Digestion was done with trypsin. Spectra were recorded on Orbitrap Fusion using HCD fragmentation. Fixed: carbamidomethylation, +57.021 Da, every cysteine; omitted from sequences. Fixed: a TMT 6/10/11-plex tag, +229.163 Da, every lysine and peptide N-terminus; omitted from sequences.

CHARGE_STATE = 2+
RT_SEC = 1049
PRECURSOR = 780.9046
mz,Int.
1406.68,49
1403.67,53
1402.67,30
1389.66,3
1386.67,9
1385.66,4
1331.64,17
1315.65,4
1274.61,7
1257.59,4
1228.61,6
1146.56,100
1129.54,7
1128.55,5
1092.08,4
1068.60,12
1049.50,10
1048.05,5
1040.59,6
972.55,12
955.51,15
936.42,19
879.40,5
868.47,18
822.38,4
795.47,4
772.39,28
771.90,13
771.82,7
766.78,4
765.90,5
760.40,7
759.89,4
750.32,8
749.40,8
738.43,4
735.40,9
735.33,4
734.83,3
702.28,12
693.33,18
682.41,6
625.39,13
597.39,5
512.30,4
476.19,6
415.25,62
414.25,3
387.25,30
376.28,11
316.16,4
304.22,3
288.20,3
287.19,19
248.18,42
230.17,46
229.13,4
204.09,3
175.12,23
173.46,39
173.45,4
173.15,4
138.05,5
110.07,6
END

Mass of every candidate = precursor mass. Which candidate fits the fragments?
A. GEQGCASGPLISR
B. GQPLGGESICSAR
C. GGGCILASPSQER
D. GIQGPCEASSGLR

(B)

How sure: secure
Fragment matches:
1146.56,y11
415.25,b2
230.17,intact tag
387.25,a2
772.39,prec-17^2
175.12,y1
936.42,y9
287.19,b1
868.47,b7
693.33,y6
955.51,b8
771.90,prec-18^2
625.39,b4
1068.60,b9
1049.50,y10
1274.61,y12
1129.54,y11-17
476.19,y4-17
682.41,b5
1040.59,a9
1228.61,b10
879.40,y8
597.39,a4
1128.55,y11-18
1257.59,y12-17
1315.65,b11
512.30,b3
316.16,y3-17
229.13,y2-17
822.38,y7